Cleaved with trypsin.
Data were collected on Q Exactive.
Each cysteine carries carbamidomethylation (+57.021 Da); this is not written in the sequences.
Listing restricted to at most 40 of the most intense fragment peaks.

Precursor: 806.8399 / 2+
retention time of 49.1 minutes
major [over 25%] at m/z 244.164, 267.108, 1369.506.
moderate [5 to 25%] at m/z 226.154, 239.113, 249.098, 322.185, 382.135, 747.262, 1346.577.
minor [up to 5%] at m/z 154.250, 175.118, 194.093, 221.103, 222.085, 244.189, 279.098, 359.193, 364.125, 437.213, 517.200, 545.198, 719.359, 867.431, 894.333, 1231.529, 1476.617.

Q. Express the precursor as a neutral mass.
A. The value is 1611.665 Da, the product of (m/z − 1.00728) and 2.

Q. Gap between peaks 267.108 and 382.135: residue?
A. Gap 115.027: aspartate (D), residue mass 115.027.

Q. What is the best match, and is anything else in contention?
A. HEDYSDFGTTTDPK (very strong)

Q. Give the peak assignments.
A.
- 244.164: y(2) +PK
- 359.193: y(3) +D
- 719.359: y(7)
- 1231.529: y(11)
- 1346.577: y(12) +D
- 267.108: b(2) +HE
- 382.135: b(3) +D
- 545.198: b(4) +Y
- 747.262: b(6) +SD
- 894.333: b(7) +F
- 1369.506: b(12)
- 226.154: y(2)-H2O
- 249.098: b(2)-H2O
- 364.125: b(3)-H2O
- 239.113: a(2)
- 517.200: a(4)
- 279.098: int DY

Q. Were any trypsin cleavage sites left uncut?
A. None present.

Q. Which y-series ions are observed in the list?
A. y2, y3, y7, y11 and y12.

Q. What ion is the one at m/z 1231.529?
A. The peak at m/z 1231.529 belongs to y(11), i.e. the last 11 residues (YSDFGTTTDPK), charge 1+.

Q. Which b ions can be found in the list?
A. b2, b3, b4, b6, b7 and b12.